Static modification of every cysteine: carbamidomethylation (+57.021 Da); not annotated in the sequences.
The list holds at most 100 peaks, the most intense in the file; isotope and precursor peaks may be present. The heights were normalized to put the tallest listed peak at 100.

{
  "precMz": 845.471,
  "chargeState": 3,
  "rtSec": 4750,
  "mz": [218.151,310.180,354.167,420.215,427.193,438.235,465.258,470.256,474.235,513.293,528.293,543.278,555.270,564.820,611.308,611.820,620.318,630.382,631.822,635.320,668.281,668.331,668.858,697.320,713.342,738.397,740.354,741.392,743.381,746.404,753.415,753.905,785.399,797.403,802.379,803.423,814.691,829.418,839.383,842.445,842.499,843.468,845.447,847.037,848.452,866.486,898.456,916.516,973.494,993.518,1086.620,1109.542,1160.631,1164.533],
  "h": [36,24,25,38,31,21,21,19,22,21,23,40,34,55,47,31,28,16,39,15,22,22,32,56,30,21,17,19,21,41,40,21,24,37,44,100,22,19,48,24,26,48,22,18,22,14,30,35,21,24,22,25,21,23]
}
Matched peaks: no assignments
Best match: unknown

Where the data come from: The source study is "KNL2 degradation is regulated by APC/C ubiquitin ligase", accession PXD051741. The origin of the sample is Arabidopsis thaliana. Sample details: extract: IgG bead affinity purification, in-gel tryptic digest. Proteins were cut into peptides with trypsin. Which instrument? maXis.